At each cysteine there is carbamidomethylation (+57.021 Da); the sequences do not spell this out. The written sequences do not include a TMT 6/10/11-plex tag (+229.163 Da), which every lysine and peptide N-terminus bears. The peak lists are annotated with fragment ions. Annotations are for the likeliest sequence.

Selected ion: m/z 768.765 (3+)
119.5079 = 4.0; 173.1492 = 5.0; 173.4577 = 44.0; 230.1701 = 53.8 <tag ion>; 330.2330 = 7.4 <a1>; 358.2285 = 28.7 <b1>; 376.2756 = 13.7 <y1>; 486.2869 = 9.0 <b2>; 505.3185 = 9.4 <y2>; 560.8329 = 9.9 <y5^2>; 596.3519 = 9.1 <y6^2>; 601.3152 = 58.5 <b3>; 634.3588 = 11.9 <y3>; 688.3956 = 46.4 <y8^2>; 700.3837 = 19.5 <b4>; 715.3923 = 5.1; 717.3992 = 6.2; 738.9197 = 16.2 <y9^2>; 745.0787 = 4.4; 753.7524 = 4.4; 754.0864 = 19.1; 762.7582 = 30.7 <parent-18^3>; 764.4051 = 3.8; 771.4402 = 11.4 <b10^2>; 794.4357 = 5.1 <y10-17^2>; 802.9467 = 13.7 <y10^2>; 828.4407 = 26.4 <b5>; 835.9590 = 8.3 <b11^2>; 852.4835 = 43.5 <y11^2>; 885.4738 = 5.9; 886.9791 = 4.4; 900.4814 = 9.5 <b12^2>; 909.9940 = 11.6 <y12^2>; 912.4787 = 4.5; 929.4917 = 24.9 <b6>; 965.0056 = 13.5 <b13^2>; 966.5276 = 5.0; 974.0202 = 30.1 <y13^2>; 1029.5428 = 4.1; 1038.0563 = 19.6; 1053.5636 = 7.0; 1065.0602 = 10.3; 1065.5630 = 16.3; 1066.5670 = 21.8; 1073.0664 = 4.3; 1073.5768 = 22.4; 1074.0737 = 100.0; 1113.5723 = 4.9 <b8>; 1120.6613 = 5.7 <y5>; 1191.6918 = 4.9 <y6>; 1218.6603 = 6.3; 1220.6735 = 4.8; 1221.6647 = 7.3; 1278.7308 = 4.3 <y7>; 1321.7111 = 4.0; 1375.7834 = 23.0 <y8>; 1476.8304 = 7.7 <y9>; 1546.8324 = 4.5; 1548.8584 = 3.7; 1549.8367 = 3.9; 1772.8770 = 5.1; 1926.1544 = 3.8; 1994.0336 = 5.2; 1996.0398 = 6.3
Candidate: QQDVQTPSAKEEEK - 0.90
PTMs: only the fixed ones
Share of listed intensity explained: 60%
Backbone bonds with an ion: 13 of 13
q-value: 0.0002
From protein: Disintegrin and metalloproteinase domain-containing protein 29 (ADAM29, Q9UKF5)
Protein positions: 707-720
Protein's organism: Homo sapiens
Measured neutral mass: 2303.273 Da

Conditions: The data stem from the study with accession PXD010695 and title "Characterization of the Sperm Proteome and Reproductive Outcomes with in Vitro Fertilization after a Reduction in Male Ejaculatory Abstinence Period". The sample derives from Homo sapiens. Sample conditions: material: sperm from semen; clinical group: normal. The protease used was trypsin. For these measurements the instrument was Orbitrap Fusion and fragmentation was done by HCD.